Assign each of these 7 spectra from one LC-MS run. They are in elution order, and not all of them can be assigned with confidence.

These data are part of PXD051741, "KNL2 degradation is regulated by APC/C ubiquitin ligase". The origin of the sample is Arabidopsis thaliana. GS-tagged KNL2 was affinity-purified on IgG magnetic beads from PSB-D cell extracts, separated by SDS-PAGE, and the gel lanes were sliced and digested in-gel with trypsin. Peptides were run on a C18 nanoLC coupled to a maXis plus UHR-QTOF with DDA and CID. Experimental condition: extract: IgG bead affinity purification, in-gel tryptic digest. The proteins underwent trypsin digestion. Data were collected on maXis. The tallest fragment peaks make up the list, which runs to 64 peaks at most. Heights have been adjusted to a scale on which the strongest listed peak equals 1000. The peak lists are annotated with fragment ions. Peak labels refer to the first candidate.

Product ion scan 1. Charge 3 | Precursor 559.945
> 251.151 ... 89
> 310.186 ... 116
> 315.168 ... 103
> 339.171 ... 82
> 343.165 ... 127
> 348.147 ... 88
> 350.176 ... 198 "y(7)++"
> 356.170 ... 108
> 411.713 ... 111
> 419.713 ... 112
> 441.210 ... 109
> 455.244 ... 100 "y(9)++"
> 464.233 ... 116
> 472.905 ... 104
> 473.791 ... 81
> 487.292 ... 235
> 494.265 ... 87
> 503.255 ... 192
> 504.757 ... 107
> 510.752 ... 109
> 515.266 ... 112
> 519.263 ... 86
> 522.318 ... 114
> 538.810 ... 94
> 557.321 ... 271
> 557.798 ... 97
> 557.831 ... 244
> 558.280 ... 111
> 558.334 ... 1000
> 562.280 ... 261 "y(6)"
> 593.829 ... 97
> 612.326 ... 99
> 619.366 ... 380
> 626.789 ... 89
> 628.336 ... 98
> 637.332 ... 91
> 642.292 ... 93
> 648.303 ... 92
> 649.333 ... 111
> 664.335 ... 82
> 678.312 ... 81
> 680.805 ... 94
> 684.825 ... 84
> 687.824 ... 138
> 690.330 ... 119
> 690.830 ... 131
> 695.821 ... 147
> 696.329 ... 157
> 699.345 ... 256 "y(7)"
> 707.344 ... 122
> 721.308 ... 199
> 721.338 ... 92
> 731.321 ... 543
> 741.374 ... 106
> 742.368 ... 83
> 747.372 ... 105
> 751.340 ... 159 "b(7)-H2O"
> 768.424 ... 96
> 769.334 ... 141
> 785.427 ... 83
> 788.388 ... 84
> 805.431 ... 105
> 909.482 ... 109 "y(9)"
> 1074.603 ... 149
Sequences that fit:
* NEHTSSLPIHGEASAK (80%)
* none of these (20%)
Neutral mass: 1676.813 Da

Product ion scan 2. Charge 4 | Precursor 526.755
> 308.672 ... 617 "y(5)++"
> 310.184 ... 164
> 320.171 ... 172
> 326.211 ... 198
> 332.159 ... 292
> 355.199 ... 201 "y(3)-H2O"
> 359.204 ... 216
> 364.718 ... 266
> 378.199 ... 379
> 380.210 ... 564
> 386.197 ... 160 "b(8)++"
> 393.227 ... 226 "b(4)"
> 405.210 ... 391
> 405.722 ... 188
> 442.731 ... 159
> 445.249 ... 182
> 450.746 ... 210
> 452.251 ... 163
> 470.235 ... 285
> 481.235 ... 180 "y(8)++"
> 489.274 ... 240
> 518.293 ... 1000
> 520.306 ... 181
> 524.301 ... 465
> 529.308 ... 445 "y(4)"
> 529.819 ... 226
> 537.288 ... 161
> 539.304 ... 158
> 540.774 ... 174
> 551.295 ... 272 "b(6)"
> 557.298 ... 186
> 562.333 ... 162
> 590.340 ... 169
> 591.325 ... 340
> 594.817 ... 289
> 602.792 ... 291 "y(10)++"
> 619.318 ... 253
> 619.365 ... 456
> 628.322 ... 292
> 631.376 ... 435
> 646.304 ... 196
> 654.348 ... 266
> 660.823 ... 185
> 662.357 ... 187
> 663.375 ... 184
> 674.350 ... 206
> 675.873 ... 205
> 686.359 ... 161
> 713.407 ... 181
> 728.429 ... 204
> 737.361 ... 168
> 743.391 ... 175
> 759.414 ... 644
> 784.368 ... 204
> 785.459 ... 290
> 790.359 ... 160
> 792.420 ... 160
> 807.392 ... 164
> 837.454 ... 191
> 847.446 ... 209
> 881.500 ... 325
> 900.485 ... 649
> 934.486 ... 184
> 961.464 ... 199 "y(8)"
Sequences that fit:
* GVHVSAYGEDKTEDSRPEK (45%)
* none of these (55%)
Neutral mass: 2102.991 Da

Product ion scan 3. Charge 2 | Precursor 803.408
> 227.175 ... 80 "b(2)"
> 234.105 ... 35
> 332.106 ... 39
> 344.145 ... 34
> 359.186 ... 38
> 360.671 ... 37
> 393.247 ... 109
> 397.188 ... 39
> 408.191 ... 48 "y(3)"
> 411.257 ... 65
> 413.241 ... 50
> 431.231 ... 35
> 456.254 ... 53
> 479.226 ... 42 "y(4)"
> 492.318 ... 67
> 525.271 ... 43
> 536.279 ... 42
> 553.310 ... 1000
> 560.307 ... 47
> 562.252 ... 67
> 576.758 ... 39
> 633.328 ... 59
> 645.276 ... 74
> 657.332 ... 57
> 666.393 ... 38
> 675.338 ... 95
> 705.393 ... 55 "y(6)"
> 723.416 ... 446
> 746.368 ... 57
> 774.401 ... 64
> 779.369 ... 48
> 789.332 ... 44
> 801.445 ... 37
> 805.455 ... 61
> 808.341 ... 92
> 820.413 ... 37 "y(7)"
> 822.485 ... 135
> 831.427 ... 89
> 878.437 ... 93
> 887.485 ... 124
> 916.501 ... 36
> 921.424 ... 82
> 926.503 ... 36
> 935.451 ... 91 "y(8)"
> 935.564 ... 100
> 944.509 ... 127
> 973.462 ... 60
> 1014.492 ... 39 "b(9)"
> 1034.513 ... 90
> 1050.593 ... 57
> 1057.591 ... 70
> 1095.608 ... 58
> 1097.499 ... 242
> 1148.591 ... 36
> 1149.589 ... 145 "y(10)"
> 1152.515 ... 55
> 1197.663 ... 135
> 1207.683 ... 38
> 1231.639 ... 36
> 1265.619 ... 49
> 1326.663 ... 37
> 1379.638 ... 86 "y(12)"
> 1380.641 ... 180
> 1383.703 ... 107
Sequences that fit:
* LIN[Deamidated]DTLDDLIATC[Carbamidomethyl]K (85%)
* none of these (15%)
Calculated monoisotopic mass: 1604.7967 Da
Intensity explained: 11%
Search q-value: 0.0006
Neutral mass: 1604.801 Da

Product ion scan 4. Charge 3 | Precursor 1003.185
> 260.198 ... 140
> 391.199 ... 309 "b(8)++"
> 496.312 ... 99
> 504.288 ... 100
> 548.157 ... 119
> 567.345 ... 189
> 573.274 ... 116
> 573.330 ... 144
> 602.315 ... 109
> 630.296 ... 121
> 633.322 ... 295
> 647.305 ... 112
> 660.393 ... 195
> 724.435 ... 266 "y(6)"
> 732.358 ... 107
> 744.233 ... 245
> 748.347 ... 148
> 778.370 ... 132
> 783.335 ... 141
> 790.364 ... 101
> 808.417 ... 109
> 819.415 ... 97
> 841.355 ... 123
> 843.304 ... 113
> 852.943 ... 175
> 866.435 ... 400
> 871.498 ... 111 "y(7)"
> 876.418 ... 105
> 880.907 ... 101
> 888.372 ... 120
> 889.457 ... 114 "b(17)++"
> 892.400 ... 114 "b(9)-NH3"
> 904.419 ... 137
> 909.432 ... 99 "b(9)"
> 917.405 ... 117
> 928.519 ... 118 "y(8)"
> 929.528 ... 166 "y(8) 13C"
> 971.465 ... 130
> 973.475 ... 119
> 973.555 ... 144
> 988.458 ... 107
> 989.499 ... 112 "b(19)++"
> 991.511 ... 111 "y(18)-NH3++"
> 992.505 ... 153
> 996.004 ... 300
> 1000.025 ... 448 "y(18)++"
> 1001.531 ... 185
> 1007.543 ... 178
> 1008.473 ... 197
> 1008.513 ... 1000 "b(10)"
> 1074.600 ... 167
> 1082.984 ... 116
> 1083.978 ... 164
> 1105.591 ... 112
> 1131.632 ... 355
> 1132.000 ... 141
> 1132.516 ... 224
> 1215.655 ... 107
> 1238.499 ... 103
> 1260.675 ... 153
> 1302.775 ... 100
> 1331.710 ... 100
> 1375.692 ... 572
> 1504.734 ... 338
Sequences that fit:
* HEITVSGGQVPPPLMSFEATGFPPELLR at M+1 (80%)
* none of these (20%)
Neutral mass: 3006.533 Da (M+1 peak)

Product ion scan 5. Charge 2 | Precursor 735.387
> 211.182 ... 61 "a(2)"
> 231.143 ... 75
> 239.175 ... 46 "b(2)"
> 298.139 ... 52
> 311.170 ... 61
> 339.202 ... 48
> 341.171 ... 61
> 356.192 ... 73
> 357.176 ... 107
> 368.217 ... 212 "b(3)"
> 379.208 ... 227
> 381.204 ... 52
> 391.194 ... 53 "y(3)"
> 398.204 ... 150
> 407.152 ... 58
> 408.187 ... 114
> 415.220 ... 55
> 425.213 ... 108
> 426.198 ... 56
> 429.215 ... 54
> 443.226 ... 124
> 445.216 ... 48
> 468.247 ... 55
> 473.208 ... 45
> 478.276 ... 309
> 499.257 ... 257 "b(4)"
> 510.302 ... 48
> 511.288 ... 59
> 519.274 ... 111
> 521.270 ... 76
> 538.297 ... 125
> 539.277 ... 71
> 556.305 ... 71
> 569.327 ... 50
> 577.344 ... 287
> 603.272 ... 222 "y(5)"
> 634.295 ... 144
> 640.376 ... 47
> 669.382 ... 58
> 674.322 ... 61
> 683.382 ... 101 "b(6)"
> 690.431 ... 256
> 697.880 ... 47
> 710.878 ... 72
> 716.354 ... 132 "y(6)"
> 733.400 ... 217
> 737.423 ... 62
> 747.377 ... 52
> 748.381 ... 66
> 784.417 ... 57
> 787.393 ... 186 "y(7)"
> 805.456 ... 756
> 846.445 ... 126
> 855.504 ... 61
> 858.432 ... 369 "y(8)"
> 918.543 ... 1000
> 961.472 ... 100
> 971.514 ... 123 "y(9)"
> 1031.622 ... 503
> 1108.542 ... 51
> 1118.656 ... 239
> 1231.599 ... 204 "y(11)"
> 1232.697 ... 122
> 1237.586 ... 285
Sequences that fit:
* [Delta:H(2)C(2)]-LVEMIAALPDSER (85%)
* none of these (15%)
Calculated monoisotopic mass: 1468.7596 Da
Intensity explained: 21%
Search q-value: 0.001
Neutral mass: 1468.759 Da

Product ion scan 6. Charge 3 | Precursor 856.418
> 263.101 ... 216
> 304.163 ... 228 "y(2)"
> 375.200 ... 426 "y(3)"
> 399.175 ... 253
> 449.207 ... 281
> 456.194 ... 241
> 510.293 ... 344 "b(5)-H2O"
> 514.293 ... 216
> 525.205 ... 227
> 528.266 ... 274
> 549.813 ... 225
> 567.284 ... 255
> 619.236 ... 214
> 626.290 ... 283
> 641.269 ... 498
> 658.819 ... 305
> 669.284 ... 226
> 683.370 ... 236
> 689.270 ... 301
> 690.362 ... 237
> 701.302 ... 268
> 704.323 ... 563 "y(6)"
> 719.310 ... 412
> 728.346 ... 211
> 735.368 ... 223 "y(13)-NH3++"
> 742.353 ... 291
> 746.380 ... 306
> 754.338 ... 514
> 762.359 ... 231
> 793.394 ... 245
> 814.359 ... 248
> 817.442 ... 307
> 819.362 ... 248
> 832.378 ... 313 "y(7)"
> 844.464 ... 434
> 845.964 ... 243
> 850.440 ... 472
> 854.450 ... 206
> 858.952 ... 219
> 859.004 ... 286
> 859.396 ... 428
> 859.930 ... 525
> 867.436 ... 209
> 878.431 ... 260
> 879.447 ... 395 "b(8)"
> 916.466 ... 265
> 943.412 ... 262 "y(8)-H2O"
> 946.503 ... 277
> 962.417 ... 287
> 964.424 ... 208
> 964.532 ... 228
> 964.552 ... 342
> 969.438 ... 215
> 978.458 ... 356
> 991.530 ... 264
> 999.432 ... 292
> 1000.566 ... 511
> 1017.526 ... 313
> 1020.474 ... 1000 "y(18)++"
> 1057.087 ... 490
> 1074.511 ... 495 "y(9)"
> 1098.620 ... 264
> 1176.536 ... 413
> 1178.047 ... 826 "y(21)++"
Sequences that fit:
* VLESVTEVSDIDAIIEQAEEAER and a sodium ion in place of a proton (+21.982 Da), position not fixed by the fragments (40%)
* none of these (60%)
Neutral mass: 2566.232 Da

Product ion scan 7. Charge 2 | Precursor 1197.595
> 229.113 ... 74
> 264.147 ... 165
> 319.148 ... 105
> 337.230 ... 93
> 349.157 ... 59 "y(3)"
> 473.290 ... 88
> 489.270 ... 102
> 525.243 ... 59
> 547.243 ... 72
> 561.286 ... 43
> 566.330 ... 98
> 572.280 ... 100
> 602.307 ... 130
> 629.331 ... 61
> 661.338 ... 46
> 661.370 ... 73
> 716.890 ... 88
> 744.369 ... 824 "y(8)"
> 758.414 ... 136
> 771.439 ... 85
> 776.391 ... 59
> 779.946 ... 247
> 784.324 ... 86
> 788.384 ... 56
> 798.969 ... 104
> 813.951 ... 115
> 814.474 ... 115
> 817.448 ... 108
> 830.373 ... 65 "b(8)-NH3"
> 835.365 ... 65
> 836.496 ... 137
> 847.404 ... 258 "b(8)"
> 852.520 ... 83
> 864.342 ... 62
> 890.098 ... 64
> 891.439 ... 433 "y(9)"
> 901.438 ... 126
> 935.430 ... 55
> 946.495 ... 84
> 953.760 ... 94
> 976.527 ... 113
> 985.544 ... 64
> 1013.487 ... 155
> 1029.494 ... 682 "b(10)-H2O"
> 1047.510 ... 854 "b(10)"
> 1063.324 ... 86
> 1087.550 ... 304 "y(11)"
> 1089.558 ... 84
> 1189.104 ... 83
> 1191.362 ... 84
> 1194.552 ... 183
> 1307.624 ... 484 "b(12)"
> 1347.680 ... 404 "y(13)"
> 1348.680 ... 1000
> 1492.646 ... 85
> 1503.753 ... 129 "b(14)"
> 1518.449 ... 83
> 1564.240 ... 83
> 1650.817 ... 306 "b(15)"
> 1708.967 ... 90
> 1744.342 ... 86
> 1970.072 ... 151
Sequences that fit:
* TLNEGGFQSIPYPVFPGGAIIGC[Carbamidomethyl] (90%)
Calculated monoisotopic mass: 2393.1726 Da
Intensity explained: 46%
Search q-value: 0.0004
Neutral mass: 2393.175 Da